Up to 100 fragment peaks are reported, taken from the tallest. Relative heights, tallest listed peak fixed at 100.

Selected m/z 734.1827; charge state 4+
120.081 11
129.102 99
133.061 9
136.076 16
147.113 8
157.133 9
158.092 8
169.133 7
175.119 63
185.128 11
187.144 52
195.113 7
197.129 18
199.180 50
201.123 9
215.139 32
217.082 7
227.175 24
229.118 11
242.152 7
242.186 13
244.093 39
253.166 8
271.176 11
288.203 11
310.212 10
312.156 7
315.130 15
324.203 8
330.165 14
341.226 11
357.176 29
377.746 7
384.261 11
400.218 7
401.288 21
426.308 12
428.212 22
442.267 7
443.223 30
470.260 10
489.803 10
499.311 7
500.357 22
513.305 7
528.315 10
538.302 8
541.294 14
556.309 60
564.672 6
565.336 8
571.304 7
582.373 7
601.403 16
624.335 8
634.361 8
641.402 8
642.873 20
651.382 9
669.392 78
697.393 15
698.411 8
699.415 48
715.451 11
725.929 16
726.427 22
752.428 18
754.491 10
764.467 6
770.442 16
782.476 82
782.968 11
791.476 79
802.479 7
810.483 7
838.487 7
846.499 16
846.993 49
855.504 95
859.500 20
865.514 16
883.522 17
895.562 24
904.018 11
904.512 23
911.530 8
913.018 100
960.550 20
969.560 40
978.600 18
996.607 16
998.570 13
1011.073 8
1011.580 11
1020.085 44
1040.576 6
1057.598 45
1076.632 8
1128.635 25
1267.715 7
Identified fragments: y1 +R at 175.119, y2 +L at 288.203, y3 +L at 401.288, y4 +V at 500.357, y5 +T at 601.403, y6 +N at 715.451, y7 +S at 802.479, y8 +G at 859.500, y9 +T at 960.550, y10 +P at 1057.598, y11 +A at 1128.635, y12(2+) +R at 642.873, y13(2+) +L at 699.415, y15(2+) +LA at 791.476, y16(2+) +Q at 855.504, y17(2+) +D at 913.018, y18(2+) +L at 969.560, y19(2+) +T at 1020.085, y20(2+) +L at 1076.632, b2 +IL at 227.175, b4 +KA at 426.308, b7 +GGE at 669.392, b8 +I at 782.476, b9 +L at 895.562, b10 +T at 996.607, y1-NH3 at 158.092, y2-NH3 at 271.176, y3-NH3 at 384.261, y10-NH3 at 1040.576, y11-NH3(2+) at 556.309, y12-NH3 at 1267.715, y12-NH3(2+) at 634.361, y14-H2O(2+) at 725.929, y14-NH3(2+) at 726.427, y15-NH3(2+) at 782.968, y16-H2O(2+) at 846.499, y16-NH3(2+) at 846.993, y17-H2O(2+) at 904.018, y17-NH3(2+) at 904.512, y19-H2O(2+) at 1011.073, y19-NH3(2+) at 1011.580, b3-H2O(2+) at 169.133, b7-H2O at 651.382, b8-H2O at 764.467, b10-H2O at 978.600, b10-H2O(2+) at 489.803, a2 at 199.180, a7 at 641.402, int LA-CO at 157.133, int LA at 185.128, int LT-CO at 187.144, int LT-H2O at 197.129, int TV at 201.123, int LT at 215.139, int LD at 229.118, int QL at 242.152, int LK at 242.186, int DQ at 244.093, int TLD-H2O at 312.156, int AGGE at 315.130, int TLD at 330.165, int LDQ at 357.176, int DQLA at 428.212, int LDQL at 470.260
Best hit: ILKAGGEILTLDQLALRAPTGSNTVLLR 0.99
Chemical formula: C130H229N37O39 | Calculated mass: 2932.7073 Da | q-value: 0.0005 | Observed mass: 2932.702 Da | Residues the ladder does not order: K3-A4, G5-E7, L14-A15

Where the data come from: Proteins were digested with trypsin. The peptide ions were fragmented by HCD; the mass spectrometer was Q Exactive.